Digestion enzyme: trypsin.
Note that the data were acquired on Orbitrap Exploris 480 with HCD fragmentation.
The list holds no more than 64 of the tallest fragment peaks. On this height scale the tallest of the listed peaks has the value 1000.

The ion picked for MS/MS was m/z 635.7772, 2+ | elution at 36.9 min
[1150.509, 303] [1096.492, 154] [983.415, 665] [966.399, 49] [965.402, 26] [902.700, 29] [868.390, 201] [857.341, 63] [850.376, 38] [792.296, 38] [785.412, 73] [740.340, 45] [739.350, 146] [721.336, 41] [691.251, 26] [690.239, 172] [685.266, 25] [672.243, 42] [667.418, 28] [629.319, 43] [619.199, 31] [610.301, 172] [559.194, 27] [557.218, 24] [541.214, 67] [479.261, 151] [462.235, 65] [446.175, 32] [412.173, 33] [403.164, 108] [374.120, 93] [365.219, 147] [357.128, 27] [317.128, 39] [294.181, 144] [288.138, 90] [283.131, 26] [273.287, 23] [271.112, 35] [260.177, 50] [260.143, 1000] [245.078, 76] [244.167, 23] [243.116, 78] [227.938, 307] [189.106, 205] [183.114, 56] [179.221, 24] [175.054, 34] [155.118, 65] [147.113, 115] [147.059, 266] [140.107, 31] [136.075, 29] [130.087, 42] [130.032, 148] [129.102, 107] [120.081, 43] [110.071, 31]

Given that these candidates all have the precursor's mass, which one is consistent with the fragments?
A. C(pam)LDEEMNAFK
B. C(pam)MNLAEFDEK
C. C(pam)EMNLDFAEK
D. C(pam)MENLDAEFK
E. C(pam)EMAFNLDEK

Candidate A: C(pam)LDEEMNAFK.

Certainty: 90%
Assigned peaks:
| m/z | ion |
|---|---|
| 120.081 | Imm-F |
| 129.102 | y1-H2O |
| 130.087 | y1-NH3 |
| 147.059 | a1 |
| 147.113 | y1 |
| 245.078 | internal DE |
| 260.143 | a2 |
| 288.138 | b2 |
| 294.181 | y2 |
| 317.128 | internal MNA |
| 365.219 | y3 |
| 374.120 | internal DEE |
| 403.164 | b3 |
| 462.235 | y4-NH3 |
| 479.261 | y4 |
| 610.301 | y5 |
| 721.336 | y6-H2O |
| 739.350 | y6 |
| 792.296 | b6 |
| 850.376 | y7-H2O |
| 868.390 | y7 |
| 965.402 | y8-H2O |
| 983.415 | y8 |
| 1096.492 | y9 |